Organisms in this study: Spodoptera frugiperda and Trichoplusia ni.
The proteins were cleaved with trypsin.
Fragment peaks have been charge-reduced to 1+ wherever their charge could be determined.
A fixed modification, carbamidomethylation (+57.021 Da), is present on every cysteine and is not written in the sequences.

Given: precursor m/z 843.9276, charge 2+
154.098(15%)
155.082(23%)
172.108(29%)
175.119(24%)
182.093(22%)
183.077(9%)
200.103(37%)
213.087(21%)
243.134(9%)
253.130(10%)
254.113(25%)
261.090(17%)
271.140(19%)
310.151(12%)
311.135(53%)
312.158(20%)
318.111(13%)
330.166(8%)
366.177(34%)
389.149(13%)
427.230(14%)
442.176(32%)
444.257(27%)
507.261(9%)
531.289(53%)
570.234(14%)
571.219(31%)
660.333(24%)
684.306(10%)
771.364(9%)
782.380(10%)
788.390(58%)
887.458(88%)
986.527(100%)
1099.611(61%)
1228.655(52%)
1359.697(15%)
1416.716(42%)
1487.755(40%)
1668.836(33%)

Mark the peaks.
175.119 [y1], 444.257 [y4], 531.289 [y5], 660.333 [y6], 788.390 [y7], 887.458 [y8], 986.527 [y9], 1099.611 [y10], 1228.655 [y11], 1359.697 [y12], 1416.716 [y13], 1487.755 [y14], 200.103 [b2], 271.140 [b3], 427.230 [y4-NH3], 771.364 [y7-NH3], 182.093 [b2-H2O], 183.077 [b2-NH3], 253.130 [b3-H2O], 254.113 [b3-NH3], 310.151 [b4-H2O], 311.135 [b4-NH3], 442.176 [b5-NH3], 570.234 [b6-H2O], 571.219 [b6-NH3], 684.306 [b7-NH3], 782.380 [b8-H2O], 172.108 [a2], 243.134 [internal-EI], 261.090 [internal-ME], 318.111 [internal-GME], 389.149 [internal-AGME]

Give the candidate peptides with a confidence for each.
1. QAAGMEIVVQESPTAR - very high

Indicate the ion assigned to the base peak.
Ion y9 is the peak at m/z 986.527: the last 9 residues (VVQESPTAR), charge 1+.

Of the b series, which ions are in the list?
b2 and b3.

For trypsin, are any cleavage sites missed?
Missed sites: 0.